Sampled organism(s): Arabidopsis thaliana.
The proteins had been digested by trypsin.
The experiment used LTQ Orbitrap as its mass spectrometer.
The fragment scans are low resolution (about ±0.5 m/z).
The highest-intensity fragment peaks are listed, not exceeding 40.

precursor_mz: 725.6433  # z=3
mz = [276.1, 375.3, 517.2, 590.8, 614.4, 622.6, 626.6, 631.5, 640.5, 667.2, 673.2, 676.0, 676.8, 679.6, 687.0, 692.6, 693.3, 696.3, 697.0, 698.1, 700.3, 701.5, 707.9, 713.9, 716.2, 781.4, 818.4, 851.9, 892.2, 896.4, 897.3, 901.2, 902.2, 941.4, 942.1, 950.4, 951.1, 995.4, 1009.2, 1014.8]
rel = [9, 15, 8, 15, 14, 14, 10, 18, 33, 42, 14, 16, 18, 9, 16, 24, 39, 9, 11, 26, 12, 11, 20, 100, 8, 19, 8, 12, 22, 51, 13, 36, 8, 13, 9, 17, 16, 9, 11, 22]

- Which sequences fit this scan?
  ASTEKEGDSM[Oxidation]QVDS[Phospho]PAAVEK, probability 99%

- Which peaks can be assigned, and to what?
  276.1 = y2; 375.3 = y3; 517.2 = b5 or y5; 590.8 = b11++; 614.4 = y6; 631.5 = b12-H2O++; 640.5 = b12++; 673.2 = y18+++; 679.6 = y12++; 693.3 = p-H3PO4+++; 698.1 = b13++; 781.4 = y7 or b14++; 818.4 = b8; 851.9 = b17-H3PO4++; 896.4 = y8; 897.3 = y8 isotope; 901.2 = b17++; 950.4 = b18++; 995.4 = y9; 1009.2 = y18++; 1014.8 = b19++

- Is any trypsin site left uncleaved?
  1: after K5.

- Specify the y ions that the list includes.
  y2, y3, y6, y8, y9, y12 and y18.

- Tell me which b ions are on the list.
  b8, b11, b12, b13, b17, b18 and b19.

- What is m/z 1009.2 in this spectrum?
  m/z 1009.2 is due to y18++, that is, the last 18 residues (TEKEGDSMQVDSPAAVEK), charge 2+.